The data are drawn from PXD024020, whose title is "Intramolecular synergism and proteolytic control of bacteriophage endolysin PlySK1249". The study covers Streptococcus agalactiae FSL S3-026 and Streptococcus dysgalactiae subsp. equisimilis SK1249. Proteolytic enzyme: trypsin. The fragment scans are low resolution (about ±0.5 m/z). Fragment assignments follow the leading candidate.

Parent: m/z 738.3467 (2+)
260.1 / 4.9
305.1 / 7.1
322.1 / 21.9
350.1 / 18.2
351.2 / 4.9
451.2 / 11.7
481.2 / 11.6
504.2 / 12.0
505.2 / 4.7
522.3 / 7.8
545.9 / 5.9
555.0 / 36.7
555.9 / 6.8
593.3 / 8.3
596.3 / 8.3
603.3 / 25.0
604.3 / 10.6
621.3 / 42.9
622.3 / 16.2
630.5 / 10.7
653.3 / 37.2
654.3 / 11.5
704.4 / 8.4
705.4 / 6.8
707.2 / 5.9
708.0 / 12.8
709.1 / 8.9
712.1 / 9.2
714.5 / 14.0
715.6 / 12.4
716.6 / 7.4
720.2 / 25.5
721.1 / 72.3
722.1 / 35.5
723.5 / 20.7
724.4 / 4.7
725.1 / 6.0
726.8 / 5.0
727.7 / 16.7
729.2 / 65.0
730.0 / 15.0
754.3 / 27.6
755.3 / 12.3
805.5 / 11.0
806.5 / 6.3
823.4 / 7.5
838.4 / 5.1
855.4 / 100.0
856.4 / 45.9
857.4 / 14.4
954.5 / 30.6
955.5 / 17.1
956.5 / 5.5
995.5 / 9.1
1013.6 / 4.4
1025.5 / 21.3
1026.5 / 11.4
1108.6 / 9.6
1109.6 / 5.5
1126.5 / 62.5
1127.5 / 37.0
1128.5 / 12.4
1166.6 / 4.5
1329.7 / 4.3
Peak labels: 481.2 (y4), 596.3 (y5 +D), 653.3 (y6 +G), 754.3 (y7 +T), 855.4 (y8 +T), 954.5 (y9 +V), 1025.5 (y10 +A), 1126.5 (y11 +T), 350.1 (b2 +WY), 451.2 (b3 +T), 522.3 (b4 +A), 621.3 (b5 +V), 823.4 (b7 +TT), 995.5 (b9 +GD), 1166.6 (b11 +GN), 1329.7 (b12 +Y), 838.4 (y8-NH3), 1108.6 (y11-H2O), 555.0 (y11-H2O(2+)), 504.2 (b4-H2O), 603.3 (b5-H2O), 704.4 (b6-H2O), 805.5 (b7-H2O), 322.1 (a2), 593.3 (a5), 729.2 (precursor-H2O(2+)), 351.2 (b2 iso1), 604.3 (b5-H2O iso1), 622.3 (b5 iso1), 654.3 (y6 iso1), 755.3 (y7 iso1), 806.5 (b7-H2O iso1), 856.4 (y8 iso1), 955.5 (y9 iso1), 1026.5 (y10 iso1), 1127.5 (y11 iso1)
Potential peptides: {"WYTAVTTGDGNYK": "99%"}
Modifications: none
Formula: C67H94N16O22
Theoretical neutral mass: 1474.6729 Da
Mass error: +4.1 ppm
Share of listed intensity explained: 68%
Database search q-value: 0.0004
Neutral mass: 1474.679 Da
Order not fixed by the main ion series: W1-Y2, G10-N11